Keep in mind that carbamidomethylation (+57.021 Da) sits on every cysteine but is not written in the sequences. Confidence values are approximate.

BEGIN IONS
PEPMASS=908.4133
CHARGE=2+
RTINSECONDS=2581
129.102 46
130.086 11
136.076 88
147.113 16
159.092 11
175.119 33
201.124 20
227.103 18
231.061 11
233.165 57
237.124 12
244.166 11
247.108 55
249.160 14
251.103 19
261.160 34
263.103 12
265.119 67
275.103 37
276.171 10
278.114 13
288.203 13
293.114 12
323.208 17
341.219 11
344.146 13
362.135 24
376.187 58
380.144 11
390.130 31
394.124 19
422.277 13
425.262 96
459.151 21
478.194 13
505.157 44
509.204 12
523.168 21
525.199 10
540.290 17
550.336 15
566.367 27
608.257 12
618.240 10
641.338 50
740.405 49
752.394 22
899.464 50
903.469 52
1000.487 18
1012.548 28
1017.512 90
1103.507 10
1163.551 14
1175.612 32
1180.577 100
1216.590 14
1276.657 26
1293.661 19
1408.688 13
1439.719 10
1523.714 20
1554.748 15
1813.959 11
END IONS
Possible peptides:
#1 EYDDLYNYVTDHLR (firm, 99%)
Modifications: none | Chemical formula: C81H114N20O28 | Calculated mass: 1814.8111 Da | Matched intensity: 56% | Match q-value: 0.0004 | Source protein: Mediator of RNA polymerase II transcription subunit 21, putative (PF3D7_1126400, Q8IIA0) | Protein positions: 161-174 | Species: Plasmodium falciparum | Observed mass: 1814.812 Da | Order taken from the database: E1-Y2
Peaks accounted for:
y1: 175.119
y2: 288.203
y3: 425.262
y4: 540.290
y5: 641.338
y6: 740.405
y7: 903.469
y8: 1017.512
y9: 1180.577
y10: 1293.661
y11: 1408.688
y12: 1523.714
b2: 293.114
b4: 523.168
y8-NH3: 1000.487
y9-NH3: 1163.551
b2-H2O: 275.103
b3-H2O: 390.130
b4-H2O: 505.157
b5-H2O: 618.240
a2: 265.119
a3: 380.144
int. VT: 201.124
int. DD: 231.061
int. YN: 278.114
int. DDL: 344.146
int. YDD: 394.124
Y immonium: 136.076

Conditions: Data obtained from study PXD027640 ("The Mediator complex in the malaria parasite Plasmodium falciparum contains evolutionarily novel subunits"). The sample material stems from Plasmodium falciparum 3D7. Experimental condition: strain: 3D7; genotype: PfMed31 HA-tagged; treatment: bait: PfMed31-HA. The protein sample was treated with trypsin for digestion. Recorded on Q Exactive.